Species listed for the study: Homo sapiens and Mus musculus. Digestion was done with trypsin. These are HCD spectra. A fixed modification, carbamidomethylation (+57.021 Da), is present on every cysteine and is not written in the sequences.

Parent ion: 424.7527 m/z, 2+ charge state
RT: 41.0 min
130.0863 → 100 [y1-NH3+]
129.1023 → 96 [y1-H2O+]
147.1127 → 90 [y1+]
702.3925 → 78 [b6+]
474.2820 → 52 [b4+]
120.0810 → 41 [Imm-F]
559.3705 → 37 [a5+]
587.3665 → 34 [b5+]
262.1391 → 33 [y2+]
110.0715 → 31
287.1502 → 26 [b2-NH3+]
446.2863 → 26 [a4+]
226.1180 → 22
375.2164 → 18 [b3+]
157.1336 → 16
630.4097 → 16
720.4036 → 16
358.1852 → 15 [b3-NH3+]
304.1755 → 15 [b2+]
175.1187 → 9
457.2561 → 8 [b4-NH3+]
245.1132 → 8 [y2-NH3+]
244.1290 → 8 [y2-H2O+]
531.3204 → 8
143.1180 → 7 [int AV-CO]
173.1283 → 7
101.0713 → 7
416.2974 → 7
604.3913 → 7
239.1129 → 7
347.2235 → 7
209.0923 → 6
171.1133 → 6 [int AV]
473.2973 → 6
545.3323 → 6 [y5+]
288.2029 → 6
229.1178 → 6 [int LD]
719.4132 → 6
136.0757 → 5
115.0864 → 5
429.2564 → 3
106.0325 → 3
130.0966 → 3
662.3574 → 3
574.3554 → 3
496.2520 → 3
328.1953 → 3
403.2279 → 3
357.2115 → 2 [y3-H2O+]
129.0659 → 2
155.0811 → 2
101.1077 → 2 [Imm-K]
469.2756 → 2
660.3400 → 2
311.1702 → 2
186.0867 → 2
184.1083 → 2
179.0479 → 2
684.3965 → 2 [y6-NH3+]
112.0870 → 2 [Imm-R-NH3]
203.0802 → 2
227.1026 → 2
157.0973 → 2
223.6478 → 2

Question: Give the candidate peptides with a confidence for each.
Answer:
  FRAVLDK (almost certain)

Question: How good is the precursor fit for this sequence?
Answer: m/z (calc) = 424.7531; error = -0.9 ppm.

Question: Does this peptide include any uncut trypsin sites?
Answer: Missed after R2; count 1.

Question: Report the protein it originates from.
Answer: Programmed cell death 6-interacting protein (Pdcd6ip, Q9WU78, Mus musculus), residues 495 to 501.